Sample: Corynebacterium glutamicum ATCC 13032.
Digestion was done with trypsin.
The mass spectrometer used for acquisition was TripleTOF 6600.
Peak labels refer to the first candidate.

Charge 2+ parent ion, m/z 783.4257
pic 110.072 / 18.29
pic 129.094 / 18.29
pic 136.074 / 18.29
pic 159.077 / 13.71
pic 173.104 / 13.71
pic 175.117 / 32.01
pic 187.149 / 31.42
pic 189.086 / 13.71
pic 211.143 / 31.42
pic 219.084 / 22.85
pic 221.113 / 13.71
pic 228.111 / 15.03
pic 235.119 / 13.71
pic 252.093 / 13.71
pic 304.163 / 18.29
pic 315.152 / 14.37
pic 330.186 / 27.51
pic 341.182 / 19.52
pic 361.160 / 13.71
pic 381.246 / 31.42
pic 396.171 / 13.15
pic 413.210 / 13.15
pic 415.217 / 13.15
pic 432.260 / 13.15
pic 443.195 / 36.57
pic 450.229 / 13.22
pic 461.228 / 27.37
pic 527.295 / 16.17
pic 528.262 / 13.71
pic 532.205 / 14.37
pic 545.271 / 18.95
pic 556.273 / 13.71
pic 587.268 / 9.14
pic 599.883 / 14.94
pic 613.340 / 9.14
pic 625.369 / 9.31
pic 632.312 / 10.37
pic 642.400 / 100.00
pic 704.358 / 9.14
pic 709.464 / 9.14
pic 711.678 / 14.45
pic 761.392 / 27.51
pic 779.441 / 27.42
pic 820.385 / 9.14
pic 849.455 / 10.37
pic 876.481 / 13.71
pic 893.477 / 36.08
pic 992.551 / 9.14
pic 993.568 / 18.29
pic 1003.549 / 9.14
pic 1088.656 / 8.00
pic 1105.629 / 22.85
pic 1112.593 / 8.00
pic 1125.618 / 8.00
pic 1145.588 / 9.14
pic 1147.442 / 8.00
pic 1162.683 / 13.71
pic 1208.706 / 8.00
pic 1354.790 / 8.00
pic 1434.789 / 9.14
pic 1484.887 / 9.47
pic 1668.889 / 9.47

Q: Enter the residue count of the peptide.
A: 14 amino acid residues.

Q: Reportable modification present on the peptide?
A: None.

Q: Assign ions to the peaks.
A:
y1 +R	175.12
y7	779.44
y8 +N	893.48
y9 +V	992.55
y10 +I	1105.63
y13 +DIT	1434.79
y4-NH3	415.22
y6-NH3	625.37
b4-H2O	443.20
b5-H2O	556.27
PLVA internal	381.25
imm. H	110.07

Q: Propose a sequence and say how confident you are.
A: MDITIVNHPLVASR
Estimated confidence: high

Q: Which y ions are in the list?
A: y1, y7, y8, y9, y10 and y13.